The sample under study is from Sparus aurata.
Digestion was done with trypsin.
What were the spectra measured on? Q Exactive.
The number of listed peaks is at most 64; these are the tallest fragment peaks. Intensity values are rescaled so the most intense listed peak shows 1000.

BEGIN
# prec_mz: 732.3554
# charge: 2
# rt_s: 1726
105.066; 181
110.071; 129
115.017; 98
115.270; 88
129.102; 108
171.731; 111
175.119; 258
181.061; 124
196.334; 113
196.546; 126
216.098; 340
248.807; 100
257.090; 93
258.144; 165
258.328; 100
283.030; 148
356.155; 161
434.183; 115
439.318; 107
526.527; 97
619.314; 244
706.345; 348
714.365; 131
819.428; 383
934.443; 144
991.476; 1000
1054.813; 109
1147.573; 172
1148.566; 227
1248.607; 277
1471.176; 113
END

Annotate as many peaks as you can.
175.119	y1
216.098	b2
258.144	internal-TGV
356.155	b4-H2O
619.314	y5
706.345	y6
819.428	y7
934.443	y8
991.476	y9
1147.573	y11
1148.566	y11 isotope
1248.607	y12

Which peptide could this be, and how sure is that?
SQTGVGDLSTQNTR
P(correct): 0.99
Not ruled out: none

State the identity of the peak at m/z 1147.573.
The peak at m/z 1147.573 is y11: the last 11 residues (GVGDLSTQNTR), charge 1+.

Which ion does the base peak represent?
The ion at m/z 991.476 is y9, corresponding to the last 9 residues (GDLSTQNTR), charge 1+.